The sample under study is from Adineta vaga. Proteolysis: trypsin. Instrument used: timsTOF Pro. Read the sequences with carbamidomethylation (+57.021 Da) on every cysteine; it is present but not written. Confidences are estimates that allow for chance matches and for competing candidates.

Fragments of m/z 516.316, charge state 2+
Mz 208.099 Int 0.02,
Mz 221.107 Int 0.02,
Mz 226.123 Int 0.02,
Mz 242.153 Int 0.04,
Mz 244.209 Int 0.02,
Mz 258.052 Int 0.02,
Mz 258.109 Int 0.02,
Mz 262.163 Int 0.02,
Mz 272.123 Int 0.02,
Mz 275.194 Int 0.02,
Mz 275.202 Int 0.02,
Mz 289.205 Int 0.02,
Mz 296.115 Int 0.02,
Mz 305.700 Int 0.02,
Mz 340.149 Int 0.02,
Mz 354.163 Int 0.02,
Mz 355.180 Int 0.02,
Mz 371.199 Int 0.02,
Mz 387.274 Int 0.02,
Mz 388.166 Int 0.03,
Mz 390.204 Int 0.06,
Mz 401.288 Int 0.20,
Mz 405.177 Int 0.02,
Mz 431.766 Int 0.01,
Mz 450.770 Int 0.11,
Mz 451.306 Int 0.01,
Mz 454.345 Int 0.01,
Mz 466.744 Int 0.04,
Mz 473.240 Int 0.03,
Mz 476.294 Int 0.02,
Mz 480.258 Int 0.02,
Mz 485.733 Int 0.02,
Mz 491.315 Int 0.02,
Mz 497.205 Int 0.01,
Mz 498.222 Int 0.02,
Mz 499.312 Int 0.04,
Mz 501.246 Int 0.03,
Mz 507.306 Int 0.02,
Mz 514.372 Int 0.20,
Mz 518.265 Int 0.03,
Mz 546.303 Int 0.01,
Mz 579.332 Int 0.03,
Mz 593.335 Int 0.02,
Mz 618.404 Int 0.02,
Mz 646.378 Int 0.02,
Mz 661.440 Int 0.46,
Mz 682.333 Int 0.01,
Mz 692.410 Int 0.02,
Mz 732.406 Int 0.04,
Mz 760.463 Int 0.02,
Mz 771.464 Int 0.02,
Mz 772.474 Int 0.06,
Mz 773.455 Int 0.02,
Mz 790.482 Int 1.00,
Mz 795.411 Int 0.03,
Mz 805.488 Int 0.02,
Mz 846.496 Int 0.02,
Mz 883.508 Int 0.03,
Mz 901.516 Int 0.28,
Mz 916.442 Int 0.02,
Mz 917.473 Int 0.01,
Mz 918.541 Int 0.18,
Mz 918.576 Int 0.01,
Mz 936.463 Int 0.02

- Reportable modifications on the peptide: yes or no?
  Modifications to report: none.

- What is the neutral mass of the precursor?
  1030.617 Da, i.e. (m/z − 1.00728) × 2.

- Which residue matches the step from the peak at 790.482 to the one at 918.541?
  The residue mass of glutamine (Q) is 128.059, which matches the gap of 128.059.

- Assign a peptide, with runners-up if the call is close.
  LQEFILLR - almost certain, 99%

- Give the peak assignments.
  - 790.482: y6+
- 661.440: y5+
- 901.516: y7-NH3+
- 514.372: y4+
- 401.288: y3+
- 918.541: y7+
- 450.770: y7-H2O++
- 772.474: y6-H2O+
- 390.204: EFI internal
- 242.153: b2+
- 518.265: b4+
- 405.177: QEF internal
- 773.455: y6-NH3+
- 507.306: parent-H2O++
- 354.163: b3-NH3+
- 258.109: QE internal

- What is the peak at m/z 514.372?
  Ion y4+ is the peak at m/z 514.372: the last 4 residues (ILLR), charge 1+.

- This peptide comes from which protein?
  Uncharacterized protein (EDS130_LOCUS34245, A0A814PTV5, Adineta ricciae), residues 178 to 185; number of other genes with the same peptide: 9.

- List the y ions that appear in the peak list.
  y3, y4, y5, y6 and y7.

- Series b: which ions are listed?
  b2 and b4.